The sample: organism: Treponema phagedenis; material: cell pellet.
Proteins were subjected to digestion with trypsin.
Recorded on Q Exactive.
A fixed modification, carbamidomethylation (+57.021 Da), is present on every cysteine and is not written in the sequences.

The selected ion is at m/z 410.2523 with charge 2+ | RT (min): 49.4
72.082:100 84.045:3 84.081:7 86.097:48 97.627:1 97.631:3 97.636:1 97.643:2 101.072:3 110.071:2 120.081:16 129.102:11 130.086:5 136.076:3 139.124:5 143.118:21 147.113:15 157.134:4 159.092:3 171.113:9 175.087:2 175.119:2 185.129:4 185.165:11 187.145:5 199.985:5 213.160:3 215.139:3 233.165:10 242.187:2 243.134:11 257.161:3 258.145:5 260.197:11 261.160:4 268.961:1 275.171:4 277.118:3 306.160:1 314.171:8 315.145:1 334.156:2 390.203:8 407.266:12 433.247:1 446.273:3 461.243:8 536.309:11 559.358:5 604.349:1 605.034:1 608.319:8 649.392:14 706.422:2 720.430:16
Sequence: VAIEFLK
Estimated probability: 0.99
Modified residues: none
Formula: C40H66N8O10
Monoisotopic mass: 818.4902 Da
Explained intensity: 80%
Bonds covered: 6 of 6
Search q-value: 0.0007
Protein match: LPS export ABC transporter periplasmic protein LptC (FUT82_04315, A0A0B7GVZ3)
Observed mass: 818.490 Da
Stretches of unproven order: none
Ion assignments:
Imm-V 72.082
Imm-E-H2O 84.045
Imm-K-NH3 84.081
Imm-L/I 86.097
Imm-F 120.081
y1-H2O 129.102
y1-NH3 130.086
a2 143.118
y1 147.113
int AI-CO 157.134
b2 171.113
int AI 185.129
int IE-CO 215.139
int FL-CO 233.165
y2-H2O 242.187
int IE 243.134
y2 260.197
int FL 261.160
int EF 277.118
int AIE 314.171
int IEF 390.203
y3 407.266
int AIEF 461.243
y4 536.309
y5 649.392
y6 720.430